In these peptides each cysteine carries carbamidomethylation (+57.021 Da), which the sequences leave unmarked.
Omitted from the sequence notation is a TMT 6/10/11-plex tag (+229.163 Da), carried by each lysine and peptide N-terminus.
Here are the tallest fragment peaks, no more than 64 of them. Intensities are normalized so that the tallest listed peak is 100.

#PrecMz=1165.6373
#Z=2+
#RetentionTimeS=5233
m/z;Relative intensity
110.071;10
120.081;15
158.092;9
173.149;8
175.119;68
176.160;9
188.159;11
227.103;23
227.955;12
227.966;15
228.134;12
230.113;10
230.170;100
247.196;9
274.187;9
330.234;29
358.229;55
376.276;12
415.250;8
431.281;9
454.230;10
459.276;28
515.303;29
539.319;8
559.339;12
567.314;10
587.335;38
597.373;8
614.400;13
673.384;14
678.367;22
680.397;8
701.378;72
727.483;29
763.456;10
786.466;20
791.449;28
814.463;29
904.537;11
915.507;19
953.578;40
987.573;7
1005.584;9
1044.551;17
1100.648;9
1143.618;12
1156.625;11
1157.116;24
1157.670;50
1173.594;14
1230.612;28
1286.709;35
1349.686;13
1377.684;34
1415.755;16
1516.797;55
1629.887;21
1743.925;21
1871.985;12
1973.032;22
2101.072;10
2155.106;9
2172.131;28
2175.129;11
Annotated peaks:
175.12 y1
274.19 y2
614.40 y5
727.48 y6
953.58 y8
1100.65 y9
1157.67 y10
1286.71 y11
1415.76 y12
1516.80 y13
1629.89 y14
1743.93 y15
1871.99 y16
1973.03 y17
358.23 b1
459.28 b2
587.34 b3
701.38 b4
814.46 b5
915.51 b6
1044.55 b7
1173.59 b8
1230.61 b9
1377.68 b10
158.09 y1-NH3
597.37 y5-NH3
330.23 a1
431.28 a2
559.34 a3
673.38 a4
786.47 a5
1349.69 a10
1156.63 p-H2O(2+)
1157.12 p-NH3(2+)
227.10 internal-PE
228.13 internal-NI
230.11 internal-TQ
454.23 internal-PEIN
567.31 internal-PEINL
680.40 internal-PEINLL
120.08 immonium F
230.17 intact tag
Leading candidate: QTQNITEEGFPEINLLVR
Probability correct: 0.90
Formula: C100[13C]4H169N26[15N]O33 | Precursor error: +5.1 ppm | Intensity explained: 79% | Protein match: FACT complex subunit spt16 (dre4, Q8IRG6) | Organism: Drosophila melanogaster | Observed mass: 2329.260 Da | Order not shown by the fragments: P11-E12, N14-L16

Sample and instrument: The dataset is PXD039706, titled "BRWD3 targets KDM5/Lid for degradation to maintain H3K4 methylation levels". Material from Drosophila melanogaster was analysed. The sample: material: embryos; time: 18-24 h after egg laying; extract: anti-HA immunoprecipitation; mixed conditions: BRWD3-HA IP and Oregon-R control IP, 3 replicates each. Digestion was done with trypsin. Spectra from Orbitrap Fusion, fragmentation method HCD.